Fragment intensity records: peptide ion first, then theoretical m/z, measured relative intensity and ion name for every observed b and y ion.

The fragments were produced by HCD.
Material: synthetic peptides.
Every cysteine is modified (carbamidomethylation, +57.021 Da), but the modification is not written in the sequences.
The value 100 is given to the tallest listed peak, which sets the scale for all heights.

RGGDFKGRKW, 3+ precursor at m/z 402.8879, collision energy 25
205.10 2 y1
214.13 1 b2
271.15 1 b3
273.66 2 y4^2+
331.17 1 b6^2+
333.19 1 y2
337.71 7 y5^2+
359.69 1 b7^2+
386.18 78 b4
411.24 100 y6^2+
437.74 1 b8^2+
489.29 1 y3
501.78 5 b9^2+
525.78 1 y9^2+
533.25 8 b5
546.31 24 y4
661.34 1 b6
674.41 3 y5
821.48 1 y6

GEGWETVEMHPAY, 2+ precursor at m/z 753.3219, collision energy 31
182.08 6 y1
187.07 48 b2
253.12 7 y2
350.17 100 y3
374.16 2 y6^2+
423.69 1 y7^2+
430.17 27 b4
487.23 44 y4
559.21 17 b5
578.74 1 b10^2+
618.27 27 y5
631.78 2 y10^2+
660.26 5 b6
747.31 49 y6
759.33 4 b7
846.38 34 y7
947.43 79 y8
1076.47 69 y9
1156.47 4 b10
1262.55 5 y10
1319.57 13 y11

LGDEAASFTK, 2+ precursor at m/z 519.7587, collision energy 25
147.11 16 y1
171.11 48 b2
248.16 10 y2
286.14 29 b3
395.23 5 y3
415.18 23 b4
434.71 13 y8^2+
482.26 35 y4
486.22 15 b5
553.30 49 y5
557.26 5 b6
624.34 63 y6
753.38 26 y7
868.40 71 y8
925.43 100 y9

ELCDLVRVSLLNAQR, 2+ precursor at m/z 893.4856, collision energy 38
175.12 56 y1
243.13 9 b2
303.18 7 y2
374.21 9 y3
403.16 5 b3
488.26 10 y4
518.19 19 b4
528.82 6 y9^2+
536.78 2 b9^2+
578.35 6 y10^2+
601.34 12 y5
631.28 7 b5
634.89 100 y11^2+
692.41 10 y12^2+
714.43 10 y6
730.34 3 b6
742.40 1 b13^2+
772.42 4 y13^2+
801.46 42 y7
828.96 25 y14^2+
886.45 10 b7
900.53 42 y8
985.51 3 b8
1072.55 7 b9
1185.63 11 b10
1298.71 9 b11
1412.76 7 b12
1483.79 5 b13
1611.85 5 b14